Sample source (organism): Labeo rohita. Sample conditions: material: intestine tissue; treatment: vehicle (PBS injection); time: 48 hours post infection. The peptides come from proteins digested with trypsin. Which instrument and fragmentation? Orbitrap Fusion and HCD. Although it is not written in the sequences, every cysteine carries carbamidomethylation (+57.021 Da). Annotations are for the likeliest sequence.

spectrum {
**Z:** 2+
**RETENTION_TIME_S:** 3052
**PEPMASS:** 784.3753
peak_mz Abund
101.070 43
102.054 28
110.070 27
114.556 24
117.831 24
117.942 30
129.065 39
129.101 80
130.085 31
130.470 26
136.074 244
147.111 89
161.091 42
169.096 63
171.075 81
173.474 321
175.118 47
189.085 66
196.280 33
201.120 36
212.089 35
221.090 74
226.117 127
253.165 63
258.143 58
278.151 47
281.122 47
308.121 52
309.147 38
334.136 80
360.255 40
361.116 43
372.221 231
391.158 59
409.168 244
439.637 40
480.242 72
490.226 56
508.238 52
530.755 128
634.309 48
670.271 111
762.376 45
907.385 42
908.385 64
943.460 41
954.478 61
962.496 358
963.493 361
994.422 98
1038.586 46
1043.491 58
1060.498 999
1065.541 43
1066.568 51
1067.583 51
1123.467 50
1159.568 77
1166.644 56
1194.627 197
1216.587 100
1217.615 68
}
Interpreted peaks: 147.111 y1 | 278.151 y2 | 762.376 y6 | 1060.498 y9 | 530.755 y9 2+ | 1159.568 y10 | 1216.587 y11 | 189.085 b2 | 409.168 b4 | 508.238 b5 | 129.101 y1-H2O | 130.085 y1-NH3 | 171.075 b2-H2O | 334.136 b3-H2O | 391.158 b4-H2O | 490.226 b5-H2O | 161.091 a2 | 480.242 a5 | 221.090 int YG | 308.121 int SYG | 670.271 int PSNQQD | 101.070 Q immonium | 136.074 Y immonium
Top candidate: TSYGVPSNQQDIMK, very high
Mods: none; Formula: C66H106N18O24S; Calculated mass: 1566.7348 Da; Error: +0.8 ppm; Matched intensity: 48%; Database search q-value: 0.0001; Observed mass: 1566.736 Da; Order not shown by the fragments: T1-S2, P6-N8, Q9-I12